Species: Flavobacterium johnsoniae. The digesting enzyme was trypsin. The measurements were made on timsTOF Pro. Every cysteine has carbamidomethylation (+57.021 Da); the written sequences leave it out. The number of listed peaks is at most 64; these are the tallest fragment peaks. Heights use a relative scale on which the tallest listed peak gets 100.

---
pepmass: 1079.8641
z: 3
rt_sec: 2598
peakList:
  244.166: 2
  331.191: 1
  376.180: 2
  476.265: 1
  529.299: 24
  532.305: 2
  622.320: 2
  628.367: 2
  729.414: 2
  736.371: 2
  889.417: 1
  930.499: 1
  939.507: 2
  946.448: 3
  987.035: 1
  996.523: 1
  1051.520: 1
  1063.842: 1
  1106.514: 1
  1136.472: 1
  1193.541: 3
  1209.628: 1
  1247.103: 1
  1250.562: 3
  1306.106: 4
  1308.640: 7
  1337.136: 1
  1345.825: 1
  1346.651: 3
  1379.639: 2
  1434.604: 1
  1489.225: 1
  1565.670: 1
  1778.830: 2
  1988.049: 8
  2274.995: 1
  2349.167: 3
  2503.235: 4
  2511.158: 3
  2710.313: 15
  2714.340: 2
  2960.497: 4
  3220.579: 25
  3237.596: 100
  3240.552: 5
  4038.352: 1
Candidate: EFVFVNNGTKPLIITN[Deamidated]AQGSCGCTVPTSPK
Certainty: 85%
Could also be: another sequence or form (prob. 15%)
PTMs: deamidation on N16
Molecular formula: C141H225N37O46S2
Error: -4.4 ppm
Organism: Flavobacterium johnsoniae
Neutral mass: 3236.570 Da
Residues the ladder does not order: E1-V3, F4-V5, N7-K10, P11-I13, I14-A17, P26-T27, P29-K30
Peak assignments: 244.17 is y2, 331.19 is y3, 376.18 is b3, 529.30 is y5, 622.32 is b5, 628.37 is y6, 729.41 is y7, 736.37 is b6, 889.42 is b8-H2O, 930.50 is b17++, 946.45 is y9, 1051.52 is y20++, 1106.51 is y10, 1193.54 is y11, 1250.56 is y12, 1308.64 is y25++, 1346.65 is b25-NH3++, 1489.23 is b28-NH3++, 1778.83 is y17, 1988.05 is b18, 2349.17 is b22, 3237.60 is p